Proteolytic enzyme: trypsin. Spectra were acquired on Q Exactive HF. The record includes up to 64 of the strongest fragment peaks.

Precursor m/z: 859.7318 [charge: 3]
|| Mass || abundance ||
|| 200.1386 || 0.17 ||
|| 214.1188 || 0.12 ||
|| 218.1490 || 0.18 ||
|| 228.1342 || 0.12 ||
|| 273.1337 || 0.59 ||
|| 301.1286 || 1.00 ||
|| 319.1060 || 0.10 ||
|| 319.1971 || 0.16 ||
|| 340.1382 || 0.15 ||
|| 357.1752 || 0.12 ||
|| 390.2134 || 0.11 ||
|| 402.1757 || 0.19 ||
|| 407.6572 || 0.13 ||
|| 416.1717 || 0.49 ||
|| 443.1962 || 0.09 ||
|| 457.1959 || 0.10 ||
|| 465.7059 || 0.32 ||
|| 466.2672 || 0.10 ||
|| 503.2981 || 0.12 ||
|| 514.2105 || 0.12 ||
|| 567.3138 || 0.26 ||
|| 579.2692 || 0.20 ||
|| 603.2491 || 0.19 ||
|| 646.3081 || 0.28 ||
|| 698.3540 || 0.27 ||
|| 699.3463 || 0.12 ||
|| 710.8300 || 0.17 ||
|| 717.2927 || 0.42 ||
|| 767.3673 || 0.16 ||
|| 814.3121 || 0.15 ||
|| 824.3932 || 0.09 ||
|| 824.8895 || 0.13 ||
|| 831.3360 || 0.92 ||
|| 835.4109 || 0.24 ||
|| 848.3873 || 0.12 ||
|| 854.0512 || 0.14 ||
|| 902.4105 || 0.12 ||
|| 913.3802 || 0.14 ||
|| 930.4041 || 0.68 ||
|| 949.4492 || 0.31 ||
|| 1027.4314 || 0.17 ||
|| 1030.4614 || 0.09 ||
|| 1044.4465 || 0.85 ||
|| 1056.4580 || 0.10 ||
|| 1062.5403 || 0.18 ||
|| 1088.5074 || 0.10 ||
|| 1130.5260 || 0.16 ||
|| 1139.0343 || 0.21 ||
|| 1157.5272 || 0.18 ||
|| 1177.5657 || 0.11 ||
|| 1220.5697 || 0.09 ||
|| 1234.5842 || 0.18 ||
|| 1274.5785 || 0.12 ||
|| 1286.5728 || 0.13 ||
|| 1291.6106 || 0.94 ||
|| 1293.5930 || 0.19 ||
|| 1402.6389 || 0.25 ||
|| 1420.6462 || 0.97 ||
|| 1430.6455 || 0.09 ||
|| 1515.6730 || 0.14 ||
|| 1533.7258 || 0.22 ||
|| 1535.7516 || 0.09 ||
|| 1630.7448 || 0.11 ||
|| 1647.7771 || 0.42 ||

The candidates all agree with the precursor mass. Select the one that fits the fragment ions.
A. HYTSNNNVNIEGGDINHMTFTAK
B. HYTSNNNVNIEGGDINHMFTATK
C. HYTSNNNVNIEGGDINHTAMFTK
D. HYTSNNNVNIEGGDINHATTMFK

The peptide is HYTSNNNVNIEGGDINHMTFTAK (A). Matched b and y ions stand at 34 for A, 32 for B, 30 for C and 30 for D.

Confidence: 99%
Fragment ions:
b2	301.1286
y13	1420.6462
y12	1291.6106
b7	831.3360
b9	1044.4465
b8	930.4041
a2	273.1337
b7++	416.1717
y15	1647.7771
b6	717.2927
b8++	465.7059
y8	949.4492
y12++	646.3081
y6	698.3540
y5	567.3138
y13-H2O	1402.6389
y7	835.4109
y14	1533.7258
y21++	1139.0343
b10++	579.2692
b5	603.2491
b3	402.1757
y9	1062.5403
y11	1234.5842
b10	1157.5272
y2	218.1490
y2-H2O	200.1386
y13++	710.8300
b9-NH3	1027.4314
y14++	767.3673
y3	319.1971
y21-NH3++	1130.5260
b7-NH3	814.3121
precursor-NH3+++	854.0512
b8-NH3	913.3802
b11	1286.5728
y15++ M+1	824.8895
b7-NH3++	407.6572
a8	902.4105
b9-NH3++	514.2105
int NIE	357.1752
y12-NH3	1274.5785
int NI	228.1342
int NV	214.1188
y15-NH3	1630.7448
y10	1177.5657
y20++	1088.5074
y4	466.2672
b8-NH3++	457.1959
b19++	1056.4580
y15++	824.3932
y22++	1220.5697